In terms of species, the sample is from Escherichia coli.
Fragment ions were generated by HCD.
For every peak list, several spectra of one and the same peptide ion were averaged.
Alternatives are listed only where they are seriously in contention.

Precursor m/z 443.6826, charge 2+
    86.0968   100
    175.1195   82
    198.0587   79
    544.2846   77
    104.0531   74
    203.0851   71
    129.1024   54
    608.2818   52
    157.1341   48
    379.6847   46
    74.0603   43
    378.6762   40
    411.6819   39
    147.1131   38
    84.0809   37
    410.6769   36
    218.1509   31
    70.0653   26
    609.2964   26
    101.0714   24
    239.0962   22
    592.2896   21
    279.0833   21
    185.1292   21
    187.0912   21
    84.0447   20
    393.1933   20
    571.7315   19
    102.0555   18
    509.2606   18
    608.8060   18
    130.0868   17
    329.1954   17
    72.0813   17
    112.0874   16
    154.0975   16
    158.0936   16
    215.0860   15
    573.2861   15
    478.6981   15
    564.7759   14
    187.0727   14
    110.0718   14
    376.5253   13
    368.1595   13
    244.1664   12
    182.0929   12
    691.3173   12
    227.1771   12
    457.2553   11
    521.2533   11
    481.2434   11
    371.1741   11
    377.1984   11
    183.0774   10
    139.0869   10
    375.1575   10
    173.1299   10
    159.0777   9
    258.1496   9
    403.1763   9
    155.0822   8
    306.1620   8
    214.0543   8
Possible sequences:
1) M[Oxidation]MSQAM[Oxidation]R (confidence 0.50)
2) MM[Oxidation]SQAM[Oxidation]R (confidence 0.45)
Ion assignments (top candidate):
    86.0968   100 (unknown)
    175.1195   82 (y1)
    198.0587   79 (unknown)
    544.2846   77 (y5-CH4SO)
    104.0531   74 (M immonium)
    203.0851   71 (unknown)
    129.1024   54 (unknown)
    608.2818   52 (y5)
    157.1341   48 (unknown)
    379.6847   46 (unknown)
    74.0603   43 (unknown)
    378.6762   40 (unknown)
    411.6819   39 (precursor-CH4SO++)
    147.1131   38 (unknown)
    84.0809   37 (unknown)
    410.6769   36 (unknown)
    218.1509   31 (unknown)
    70.0653   26 (unknown)
    609.2964   26 (unknown)
    101.0714   24 (Q immonium)
    239.0962   22 (unknown)
    592.2896   21 (unknown)
    279.0833   21 (b2)
    185.1292   21 (unknown)
    187.0912   21 (unknown)
    84.0447   20 (Q-NH3 immonium)
    393.1933   20 (y3)
    571.7315   19 (unknown)
    102.0555   18 (unknown)
    509.2606   18 (unknown)
    608.8060   18 (unknown)
    130.0868   17 (unknown)
    329.1954   17 (y3-CH4SO)
    72.0813   17 (unknown)
    112.0874   16 (R-NH3 immonium)
    154.0975   16 (unknown)
    158.0936   16 (y1-NH3)
    215.0860   15 (b2-CH4SO)
    573.2861   15 (unknown)
    478.6981   15 (unknown)
    564.7759   14 (unknown)
    187.0727   14 (unknown)
    110.0718   14 (unknown)
    376.5253   13 (unknown)
    368.1595   13 (unknown)
    244.1664   12 (unknown)
    182.0929   12 (unknown)
    691.3173   12 (unknown)
    227.1771   12 (unknown)
    457.2553   11 (y4-CH4SO)
    521.2533   11 (y4)
    481.2434   11 (unknown)
    371.1741   11 (unknown)
    377.1984   11 (unknown)
    183.0774   10 (unknown)
    139.0869   10 (unknown)
    375.1575   10 (unknown)
    173.1299   10 (unknown)
    159.0777   9 (unknown)
    258.1496   9 (unknown)
    403.1763   9 (unknown)
    155.0822   8 (unknown)
    306.1620   8 (unknown)
    214.0543   8 (unknown)